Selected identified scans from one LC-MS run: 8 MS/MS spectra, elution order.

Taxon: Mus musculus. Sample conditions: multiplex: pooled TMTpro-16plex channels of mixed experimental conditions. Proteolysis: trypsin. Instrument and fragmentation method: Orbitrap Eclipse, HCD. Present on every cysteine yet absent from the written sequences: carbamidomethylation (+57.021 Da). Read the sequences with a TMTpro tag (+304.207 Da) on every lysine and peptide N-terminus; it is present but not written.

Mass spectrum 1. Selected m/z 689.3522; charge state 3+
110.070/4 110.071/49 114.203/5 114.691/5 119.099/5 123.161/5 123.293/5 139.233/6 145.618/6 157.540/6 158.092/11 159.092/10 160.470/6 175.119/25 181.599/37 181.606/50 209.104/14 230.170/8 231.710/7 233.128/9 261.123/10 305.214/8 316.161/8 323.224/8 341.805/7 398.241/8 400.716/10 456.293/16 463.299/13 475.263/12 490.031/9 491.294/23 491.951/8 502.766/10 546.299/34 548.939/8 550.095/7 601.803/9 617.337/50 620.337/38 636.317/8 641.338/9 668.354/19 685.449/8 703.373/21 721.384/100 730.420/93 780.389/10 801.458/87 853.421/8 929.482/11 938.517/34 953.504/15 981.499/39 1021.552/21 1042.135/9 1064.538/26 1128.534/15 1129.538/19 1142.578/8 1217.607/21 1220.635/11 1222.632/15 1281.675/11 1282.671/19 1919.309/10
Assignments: 175.12 = y1 +R, 475.26 = y5, 546.30 = y6 +A, 617.34 = y7 +A, 730.42 = y8 +L, 801.46 = y9 +A, 938.52 = y10 +H, 491.29 = b1 +W, 620.34 = b2 +E, 721.38 = b3 +T, 981.50 = b5 +PY, 1128.53 = b6 +M(ox), 158.09 = y1-NH3, 316.16 = y3-NH3, 1021.55 = y11-CH4SO, 1281.68 = y13-CH4SO, 703.37 = b3-H2O, 1064.54 = b6-CH4SO, 463.30 = a1, 953.50 = a5, 209.10 = internal-HA, 233.13 = internal-PY-CO, 261.12 = internal-PY, 110.07 = imm H, 159.09 = imm W, 305.21 = intact tag, 1129.54 = b6 M+1
Sequence: WETPYM(ox)HALAAAAASR
Reliability: 99%
Alternatives: none close
PTMs: oxidation on M6
Chemical formula: C86[13C]7H141N23[15N]2O26S
Explained intensity: 66%
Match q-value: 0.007
From protein: Guanidinoacetate N-methyltransferase (Gamt, O35969)
Organism: Mus musculus
Observed mass: 2065.035 Da
Order taken from the database: P4-Y5, A12-S15

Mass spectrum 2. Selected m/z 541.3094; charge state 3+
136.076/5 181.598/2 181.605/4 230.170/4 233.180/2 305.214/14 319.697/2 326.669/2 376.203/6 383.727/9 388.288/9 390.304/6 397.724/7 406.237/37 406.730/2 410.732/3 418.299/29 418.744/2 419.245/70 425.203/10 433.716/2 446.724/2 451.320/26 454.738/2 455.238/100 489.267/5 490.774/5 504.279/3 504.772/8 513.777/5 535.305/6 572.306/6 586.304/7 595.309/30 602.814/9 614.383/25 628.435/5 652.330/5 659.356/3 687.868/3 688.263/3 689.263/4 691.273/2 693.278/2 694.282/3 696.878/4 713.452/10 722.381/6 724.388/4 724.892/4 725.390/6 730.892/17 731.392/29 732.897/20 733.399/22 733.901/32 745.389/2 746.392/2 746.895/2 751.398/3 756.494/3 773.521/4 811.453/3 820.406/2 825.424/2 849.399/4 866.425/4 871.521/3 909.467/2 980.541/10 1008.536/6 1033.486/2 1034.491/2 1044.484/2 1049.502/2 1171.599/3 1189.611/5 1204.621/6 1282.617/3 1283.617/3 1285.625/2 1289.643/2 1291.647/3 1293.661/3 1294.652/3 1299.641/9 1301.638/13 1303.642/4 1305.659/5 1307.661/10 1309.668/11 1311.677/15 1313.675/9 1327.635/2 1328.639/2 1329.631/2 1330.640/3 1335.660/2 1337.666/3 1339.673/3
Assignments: 451.32 = y1 +K, 614.38 = y2 +Y, 713.45 = y3 +V, 909.47 = b5, 1008.54 = b6 +V, 1171.60 = b7 +Y, 980.54 = a6, 136.08 = imm Y, 305.21 = intact tag
Sequence: TM(ox)QDIVYK
Reliability: 90%
Alternatives: none close
PTMs: oxidation on M2
Chemical formula: C60[13C]14H122N12[15N]4O21S
Explained intensity: 12%
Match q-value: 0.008
From protein: Polycomb group RING finger protein 3 (PcgF3, Q8BTQ0)
Organism: Mus musculus
Observed mass: 1620.906 Da
Order taken from the database: T1-I5

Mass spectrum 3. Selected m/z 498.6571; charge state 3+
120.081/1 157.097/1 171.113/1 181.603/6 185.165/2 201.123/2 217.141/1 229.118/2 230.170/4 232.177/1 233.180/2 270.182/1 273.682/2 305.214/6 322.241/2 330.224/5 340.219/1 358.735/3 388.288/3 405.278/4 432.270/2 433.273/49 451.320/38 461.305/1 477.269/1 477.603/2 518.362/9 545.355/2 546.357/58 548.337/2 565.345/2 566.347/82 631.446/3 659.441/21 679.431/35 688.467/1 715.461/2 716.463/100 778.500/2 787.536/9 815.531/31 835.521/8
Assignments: 451.32 = y1 +K, 566.35 = y2 +D, 679.43 = y3 +I, 340.22 = y3^2, 778.50 = y4 +V, 835.52 = y5 +G, 433.27 = b1 +Q, 546.36 = b2 +I, 659.44 = b3 +L, 716.46 = b4 +G, 815.53 = b5 +V, 548.34 = y2-H2O, 405.28 = a1, 518.36 = a2, 631.45 = a3, 688.47 = a4, 787.54 = a5, 157.10 = internal-GV, 171.11 = internal-LG, 201.12 = internal-ID-CO, 229.12 = internal-ID, 270.18 = internal-LGV, 305.21 = intact tag
Sequence: QILGVIDK
Reliability: 99%
Alternatives: none close
PTMs: only the fixed ones
Chemical formula: C56[13C]14H122N12[15N]4O18
Explained intensity: 91%
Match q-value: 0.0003
Observed mass: 1492.949 Da
Order taken from the database: none

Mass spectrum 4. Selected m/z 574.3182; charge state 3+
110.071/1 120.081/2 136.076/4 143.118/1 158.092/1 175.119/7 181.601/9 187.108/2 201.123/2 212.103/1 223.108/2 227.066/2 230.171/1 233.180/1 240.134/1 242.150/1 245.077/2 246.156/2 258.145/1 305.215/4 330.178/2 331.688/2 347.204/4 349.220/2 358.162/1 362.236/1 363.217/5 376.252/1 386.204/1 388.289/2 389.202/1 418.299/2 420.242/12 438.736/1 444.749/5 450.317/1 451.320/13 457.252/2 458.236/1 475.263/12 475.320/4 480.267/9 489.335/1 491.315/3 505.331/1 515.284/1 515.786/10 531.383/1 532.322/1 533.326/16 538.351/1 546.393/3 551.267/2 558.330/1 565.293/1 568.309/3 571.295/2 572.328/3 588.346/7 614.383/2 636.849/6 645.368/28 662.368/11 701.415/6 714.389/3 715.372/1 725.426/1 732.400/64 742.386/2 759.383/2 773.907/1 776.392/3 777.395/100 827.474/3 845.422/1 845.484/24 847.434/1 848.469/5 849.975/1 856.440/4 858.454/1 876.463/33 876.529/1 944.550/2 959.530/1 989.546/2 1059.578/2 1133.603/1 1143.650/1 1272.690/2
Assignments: 175.12 = y1 +R, 246.16 = y2 +A, 347.20 = y3 +T, 475.26 = y4 +Q, 588.35 = y5 +I, 645.37 = y6 +G, 732.40 = y7 +S, 845.48 = y8 +L, 944.55 = y9 +V, 1059.58 = y10 +D, 420.24 = b1 +D, 533.33 = b2 +I, 662.37 = b3 +E, 777.40 = b4 +D, 876.46 = b5 +V, 989.55 = b6 +L, 1133.60 = b8 +SG, 158.09 = y1-NH3, 330.18 = y3-NH3, 457.25 = y4-H2O, 458.24 = y4-NH3, 714.39 = y7-H2O, 715.37 = y7-NH3, 827.47 = y8-H2O, 759.38 = b4-H2O, 858.45 = b5-H2O, 505.33 = a2, 848.47 = a5, 568.31 = p-H2O^3, 201.12 = internal-LS, 227.07 = internal-ED-H2O, 240.13 = internal-LSG-H2O, 242.15 = internal-IQ, 245.08 = internal-ED, 258.15 = internal-LSG, 358.16 = internal-IED, 386.20 = internal-SGIQ, 305.22 = intact tag
Sequence: DIEDVLSGIQTAR
Reliability: 99%
Alternatives: none close
PTMs: only the fixed ones
Chemical formula: C67[13C]7H126N18[15N]2O26
Explained intensity: 73%
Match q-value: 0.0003
From protein: Calcium uptake protein 2, mitochondrial (Micu2, Q8CD10)
Organism: Mus musculus
Observed mass: 1719.933 Da
Order taken from the database: none

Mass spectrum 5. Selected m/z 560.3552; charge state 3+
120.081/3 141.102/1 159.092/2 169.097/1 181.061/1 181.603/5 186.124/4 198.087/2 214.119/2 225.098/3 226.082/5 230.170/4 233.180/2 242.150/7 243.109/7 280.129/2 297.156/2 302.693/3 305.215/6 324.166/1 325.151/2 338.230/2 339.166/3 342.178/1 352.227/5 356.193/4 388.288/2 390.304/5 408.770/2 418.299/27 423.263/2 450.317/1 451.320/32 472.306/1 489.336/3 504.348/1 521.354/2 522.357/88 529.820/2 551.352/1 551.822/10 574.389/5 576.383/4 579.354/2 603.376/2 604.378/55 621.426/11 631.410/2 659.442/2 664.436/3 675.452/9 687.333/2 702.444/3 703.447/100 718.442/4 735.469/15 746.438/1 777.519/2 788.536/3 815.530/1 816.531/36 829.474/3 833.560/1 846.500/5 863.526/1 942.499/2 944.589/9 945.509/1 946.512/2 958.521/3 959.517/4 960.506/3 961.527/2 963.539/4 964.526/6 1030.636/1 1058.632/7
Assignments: 451.32 = y1 +K, 522.36 = y2 +A, 621.43 = y3 +V, 735.47 = y4 +N, 863.53 = y5 +Q, 418.30 = b1 +I, 604.38 = b2 +W, 703.45 = b3 +V, 816.53 = b4 +L, 944.59 = b5 +Q, 1058.63 = b6 +N, 504.35 = y2-H2O, 718.44 = y4-NH3, 846.50 = y5-NH3, 390.30 = a1, 576.38 = a2, 675.45 = a3, 788.54 = a4, 1030.64 = a6, 186.12 = internal-NV-CO, 214.12 = internal-NV, 242.15 = internal-LQ, 243.11 = internal-QN, 342.18 = internal-QNV, 356.19 = internal-LQN, 159.09 = imm W, 305.22 = intact tag
Sequence: IWVLQNVAK
Reliability: 99%
Alternatives: none close
PTMs: only the fixed ones
Chemical formula: C67[13C]14H133N15[15N]4O18
Explained intensity: 77%
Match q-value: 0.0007
From protein: Protein prenyltransferase alpha subunit repeat containing 1 (Ptar1, A0A494B9V8)
Organism: Mus musculus
Observed mass: 1678.044 Da
Order taken from the database: none

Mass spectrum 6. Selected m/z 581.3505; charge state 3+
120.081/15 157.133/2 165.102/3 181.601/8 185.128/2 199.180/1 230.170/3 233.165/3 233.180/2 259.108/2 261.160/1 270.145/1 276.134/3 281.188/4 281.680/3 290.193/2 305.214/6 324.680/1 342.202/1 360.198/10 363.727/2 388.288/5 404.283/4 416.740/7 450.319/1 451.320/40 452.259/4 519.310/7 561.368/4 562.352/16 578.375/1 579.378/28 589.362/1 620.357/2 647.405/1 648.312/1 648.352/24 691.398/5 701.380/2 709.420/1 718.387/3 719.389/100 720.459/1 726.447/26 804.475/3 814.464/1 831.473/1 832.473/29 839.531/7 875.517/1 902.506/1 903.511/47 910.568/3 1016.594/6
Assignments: 451.32 = y1 +K, 579.38 = y2 +Q, 290.19 = y2^2, 726.45 = y3 +F, 363.73 = y3^2, 839.53 = y4 +L, 910.57 = y5 +A, 404.28 = b1 +V, 519.31 = b2 +D, 648.35 = b3 +E, 719.39 = b4 +A, 832.47 = b5 +I, 903.51 = b6 +A, 1016.59 = b7 +L, 561.37 = y2-H2O, 562.35 = y2-NH3, 281.68 = y2-NH3^2, 709.42 = y3-NH3, 701.38 = b4-H2O, 814.46 = b5-H2O, 620.36 = a3, 691.40 = a4, 804.48 = a5, 875.52 = a6, 157.13 = internal-AI-CO, 185.13 = internal-AI, 233.17 = internal-LF-CO, 261.16 = internal-LF, 276.13 = internal-FQ, 120.08 = imm F, 305.21 = intact tag
Sequence: VDEAIALFQK
Reliability: 99%
Alternatives: none close
PTMs: only the fixed ones
Chemical formula: C68[13C]14H134N14[15N]4O22
Explained intensity: 86%
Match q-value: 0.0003
From protein: Valine--tRNA ligase (Vars1, Q9Z1Q9)
Organism: Mus musculus
Observed mass: 1741.030 Da
Order taken from the database: none

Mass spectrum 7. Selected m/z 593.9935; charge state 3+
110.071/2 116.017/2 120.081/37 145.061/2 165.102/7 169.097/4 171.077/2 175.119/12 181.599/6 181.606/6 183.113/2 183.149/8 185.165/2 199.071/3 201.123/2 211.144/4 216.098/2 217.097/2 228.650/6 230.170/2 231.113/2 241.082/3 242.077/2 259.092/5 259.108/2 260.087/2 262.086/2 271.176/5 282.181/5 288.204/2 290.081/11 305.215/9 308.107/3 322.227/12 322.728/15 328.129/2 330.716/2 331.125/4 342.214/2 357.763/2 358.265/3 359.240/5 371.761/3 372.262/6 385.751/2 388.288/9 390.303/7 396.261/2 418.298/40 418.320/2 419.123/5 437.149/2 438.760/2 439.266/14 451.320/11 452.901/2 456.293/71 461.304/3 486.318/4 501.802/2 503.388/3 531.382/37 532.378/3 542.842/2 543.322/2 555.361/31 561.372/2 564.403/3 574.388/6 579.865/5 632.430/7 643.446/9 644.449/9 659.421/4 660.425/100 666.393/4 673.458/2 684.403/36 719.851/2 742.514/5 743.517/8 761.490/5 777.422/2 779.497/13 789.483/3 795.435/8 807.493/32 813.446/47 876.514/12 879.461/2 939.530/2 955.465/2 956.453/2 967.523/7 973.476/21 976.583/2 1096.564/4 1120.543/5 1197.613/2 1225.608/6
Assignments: 175.12 = y1 +R, 288.20 = y2 +L, 359.24 = y3 +A, 456.29 = y4 +P, 228.65 = y4^2, 555.36 = y5 +V, 684.40 = y6 +E, 813.45 = y7 +E, 973.48 = y8 +C, 1120.54 = y9 +F, 418.30 = b1 +L, 531.38 = b2 +I, 660.43 = b3 +E, 807.49 = b4 +F, 967.52 = b5 +C, 1096.56 = b6 +E, 1225.61 = b7 +E, 271.18 = y2-NH3, 342.21 = y3-NH3, 439.27 = y4-NH3, 666.39 = y6-H2O, 795.44 = y7-H2O, 955.47 = y8-H2O, 956.45 = y8-NH3, 789.48 = b4-H2O, 390.30 = a1, 503.39 = a2, 632.43 = a3, 779.50 = a4, 939.53 = a5, 1197.61 = a7, 169.10 = internal-PA, 241.08 = internal-EE-H2O, 259.09 = internal-EE, 262.09 = internal-CE-CO, 282.18 = internal-PAL, 290.08 = internal-CE, 308.11 = internal-FC, 419.12 = internal-CEE, 437.15 = internal-EFC, 120.08 = imm F, 305.22 = intact tag
Sequence: LIEFCEEVPALR
Reliability: 99%
Alternatives: none close
PTMs: only the fixed ones
Chemical formula: C74[13C]7H131N17[15N]2O23S
Explained intensity: 73%
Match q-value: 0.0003
From protein: Interferon-activable protein 211 (Ifi211, P0DOV1)
Organism: Mus musculus
Observed mass: 1778.959 Da
Order taken from the database: none

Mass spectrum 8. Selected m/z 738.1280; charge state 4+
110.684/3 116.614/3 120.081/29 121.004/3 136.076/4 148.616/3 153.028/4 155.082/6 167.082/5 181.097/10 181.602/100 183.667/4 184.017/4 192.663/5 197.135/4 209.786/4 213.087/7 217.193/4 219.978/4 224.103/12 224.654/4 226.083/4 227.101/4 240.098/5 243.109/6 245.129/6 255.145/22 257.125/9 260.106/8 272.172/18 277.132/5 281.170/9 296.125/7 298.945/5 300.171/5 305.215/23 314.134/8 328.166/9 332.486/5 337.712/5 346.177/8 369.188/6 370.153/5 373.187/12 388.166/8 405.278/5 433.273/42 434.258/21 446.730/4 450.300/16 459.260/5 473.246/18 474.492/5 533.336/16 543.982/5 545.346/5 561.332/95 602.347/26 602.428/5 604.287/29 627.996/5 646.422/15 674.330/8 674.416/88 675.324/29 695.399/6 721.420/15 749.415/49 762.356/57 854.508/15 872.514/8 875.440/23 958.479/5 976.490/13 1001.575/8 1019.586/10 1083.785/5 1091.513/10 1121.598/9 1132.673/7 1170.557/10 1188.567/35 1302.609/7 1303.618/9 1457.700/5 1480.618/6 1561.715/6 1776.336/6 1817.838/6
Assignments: 272.17 = y2 +PR, 473.25 = y4 +SN, 604.29 = y5 +M, 675.32 = y6 +A, 762.36 = y7 +S, 875.44 = y8 +L, 976.49 = y9 +T, 1091.51 = y10 +D, 1188.57 = y11 +P, 1302.61 = y12 +N, 1561.72 = y14 +MQ, 1817.84 = y16 +QQ, 433.27 = b1 +Q, 561.33 = b2 +Q, 674.42 = b3 +L, 872.51 = b5 +PT, 1019.59 = b6 +F, 1132.67 = b7 +L, 255.15 = y2-NH3, 369.19 = y3-NH3, 958.48 = y9-H2O, 1170.56 = y11-H2O, 854.51 = b5-H2O, 1001.58 = b6-H2O, 405.28 = a1, 533.34 = a2, 646.42 = a3, 213.09 = internal-PD, 243.11 = internal-QN, 257.13 = internal-QQ, 260.11 = internal-QM, 296.13 = internal-PDT-H2O, 314.13 = internal-PDT, 328.17 = internal-PTF-H2O, 346.18 = internal-PTF, 388.17 = internal-QQM, 459.26 = internal-LPTF, 120.08 = imm F, 305.22 = intact tag, 1303.62 = y12 M+1
Sequence: QQLPTFLQQMQNPDTLSAMSNPR
Reliability: 99%
Alternatives: none close
PTMs: only the fixed ones
Chemical formula: C120[13C]7H206N34[15N]2O40S2
Explained intensity: 62%
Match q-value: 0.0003
From protein: Ubiquilin-1 (Ubqln1, Q8R317)
Organism: Mus musculus
Observed mass: 2948.483 Da
Order taken from the database: P4-T5, M10-Q11, S20-N21, P22-R23